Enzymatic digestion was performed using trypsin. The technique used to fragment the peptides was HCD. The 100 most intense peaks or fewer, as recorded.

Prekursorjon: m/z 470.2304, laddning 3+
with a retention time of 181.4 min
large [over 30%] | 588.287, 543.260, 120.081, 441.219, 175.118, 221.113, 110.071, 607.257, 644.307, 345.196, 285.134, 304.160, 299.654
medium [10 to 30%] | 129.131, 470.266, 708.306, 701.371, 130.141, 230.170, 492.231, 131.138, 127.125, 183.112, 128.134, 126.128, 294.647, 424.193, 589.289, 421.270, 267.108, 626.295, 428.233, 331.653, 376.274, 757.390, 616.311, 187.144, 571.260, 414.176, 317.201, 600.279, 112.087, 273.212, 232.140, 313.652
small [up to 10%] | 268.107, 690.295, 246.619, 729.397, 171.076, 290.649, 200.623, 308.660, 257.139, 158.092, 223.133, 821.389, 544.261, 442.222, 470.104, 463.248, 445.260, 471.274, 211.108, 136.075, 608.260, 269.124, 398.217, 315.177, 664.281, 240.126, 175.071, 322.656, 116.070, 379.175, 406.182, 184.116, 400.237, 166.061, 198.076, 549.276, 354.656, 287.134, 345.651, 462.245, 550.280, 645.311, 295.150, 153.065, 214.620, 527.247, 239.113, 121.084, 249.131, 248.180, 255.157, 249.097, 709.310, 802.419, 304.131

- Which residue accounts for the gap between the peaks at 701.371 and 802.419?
  The interval measures 101.048 and matches threonine (T), residue mass 101.048.

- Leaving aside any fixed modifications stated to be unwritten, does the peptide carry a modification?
  Yes. The peptide carries the following: a TMT 6/10/11-plex tag on the N-terminus and oxidation on M2.

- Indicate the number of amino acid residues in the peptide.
  9 residues long.

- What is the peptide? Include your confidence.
  (tmt)-DM(ox)DTLFHER (very high, 99%)

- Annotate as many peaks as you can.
  110.071 immonium H
112.087 immonium R-NH3
120.081 immonium F
121.084 immonium F iso1
126.128 reporter ion
127.125 reporter ion
128.134 reporter ion
129.131 reporter ion
130.141 reporter ion
131.138 reporter ion
158.092 y1-NH3
175.118 y1
221.113 y3++
230.170 whole tag
239.113 int HE-CO
249.097 int HE-H2O
257.139 int FH-CO
267.108 int HE
285.134 int FH
287.134 y2-NH3
294.647 y4++
295.150 y4++ iso1
304.160 y2
317.201 a1
345.196 b1
398.217 int LFH
414.176 int FHE
424.193 y3-NH3
428.233 b2-CH4SO
441.219 y3
442.222 y3 iso1
492.231 b2
543.260 b3-CH4SO
544.261 b3-CH4SO iso1
571.260 y4-NH3
588.287 y4
589.289 y4 iso1
607.257 b3
608.260 b3 iso1
644.307 b4-CH4SO
645.311 b4-CH4SO iso1
690.295 b4-H2O
701.371 y5
708.306 b4
709.310 b4 iso1
757.390 b5-CH4SO
802.419 y6
821.389 b5